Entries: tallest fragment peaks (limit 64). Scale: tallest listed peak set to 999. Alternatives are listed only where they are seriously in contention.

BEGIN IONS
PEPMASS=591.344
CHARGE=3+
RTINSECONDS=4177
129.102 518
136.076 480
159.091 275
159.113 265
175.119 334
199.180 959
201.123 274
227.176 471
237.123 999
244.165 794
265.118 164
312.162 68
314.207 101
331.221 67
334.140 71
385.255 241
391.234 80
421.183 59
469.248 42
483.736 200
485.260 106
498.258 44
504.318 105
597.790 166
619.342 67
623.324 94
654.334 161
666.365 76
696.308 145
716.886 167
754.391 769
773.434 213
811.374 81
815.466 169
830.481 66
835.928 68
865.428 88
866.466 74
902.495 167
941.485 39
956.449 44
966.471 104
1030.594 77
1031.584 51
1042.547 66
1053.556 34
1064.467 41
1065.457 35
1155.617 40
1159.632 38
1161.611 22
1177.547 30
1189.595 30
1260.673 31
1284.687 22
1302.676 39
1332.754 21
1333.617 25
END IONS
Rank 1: LLLTATEKSPVDLFPK
ID confidence: high, 99%
Mods: none
Chemical formula: C83H138N18O24
Theoretical neutral mass: 1771.0131 Da
Explained intensity: 39%
Bonds covered: 12 of 15
Source protein: tRNA methyltransferase 10 homolog C (Trmt10c, Q3UFY8)
Measured neutral mass: 1771.010 Da
Stretches of unproven order: P10-V11, P15-K16
Matched peaks:
  244.17 y2
  391.23 y3
  504.32 y4
  619.34 y5
  815.47 y7
  902.50 y8
  1030.59 y9
  1159.63 y10
  1260.67 y11
  666.37 y12^2+
  716.89 y13^2+
  773.43 y14^2+
  227.18 b2
  129.10 y1-H2O
  199.18 a2

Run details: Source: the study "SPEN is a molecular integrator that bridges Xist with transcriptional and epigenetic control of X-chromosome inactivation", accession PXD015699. Sample organism: Mus musculus. Sample details: material: nuclear extract; extract: GFP-trap immunoprecipitate. Digestion was done with trypsin. Spectra were acquired by HCD fragmentation; the instrument was Q Exactive HF-X.